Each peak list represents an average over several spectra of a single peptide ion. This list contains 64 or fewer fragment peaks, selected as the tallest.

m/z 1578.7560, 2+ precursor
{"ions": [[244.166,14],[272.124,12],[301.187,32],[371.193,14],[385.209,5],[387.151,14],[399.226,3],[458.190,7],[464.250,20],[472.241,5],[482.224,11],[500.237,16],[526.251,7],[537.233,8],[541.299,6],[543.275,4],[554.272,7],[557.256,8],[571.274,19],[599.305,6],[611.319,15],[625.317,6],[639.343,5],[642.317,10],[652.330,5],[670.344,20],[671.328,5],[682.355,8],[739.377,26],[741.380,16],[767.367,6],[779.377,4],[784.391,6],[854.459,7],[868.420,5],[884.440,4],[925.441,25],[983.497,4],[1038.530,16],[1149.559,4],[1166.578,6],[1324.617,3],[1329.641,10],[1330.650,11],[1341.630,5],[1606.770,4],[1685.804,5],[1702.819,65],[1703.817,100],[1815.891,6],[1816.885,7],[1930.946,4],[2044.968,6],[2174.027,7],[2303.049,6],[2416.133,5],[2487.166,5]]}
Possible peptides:
* AEADLAVALEENN[+0.9840]IPFEYQLGEGAFYGPK (0.80)
* AEADLAVALEEN[+0.9840]NIPFEYQLGEGAFYGPK (0.20)
Positional isomers that this scan does not fully resolve.
From protein: Threonine--tRNA ligase (thrS, P0A8M3)
Position in protein: 437-465
Assignments for the first candidate:
244.166	y2
301.187	y3
464.250	y4
611.319	y5
682.355	y6
739.377	y7
868.420	y8
925.441	y9
1038.530	y10
1166.578	y11
1329.641	y12
1702.819	y15
1815.891	y16
1930.946	y17
2044.968	y18
2174.027	y19
2303.049	y20
2416.133	y21
2487.166	y22
272.124	b3
387.151	b4
500.237	b5
571.274	b6
670.344	b7
741.380	b8
854.459	b9
983.497	b10
1341.630	b13
1149.559	y11-17
1685.804	y15-17
482.224	b5-18
652.330	b7-18
472.241	a5
543.275	a6
371.193	internal ADLA
399.226	internal DLAV
537.233	internal PFEY
1330.650	y12 M+1
1703.817	y15 M+1
1816.885	y16 M+1

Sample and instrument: In terms of species, the sample is from Escherichia coli. The spectra were recorded with HCD fragmentation.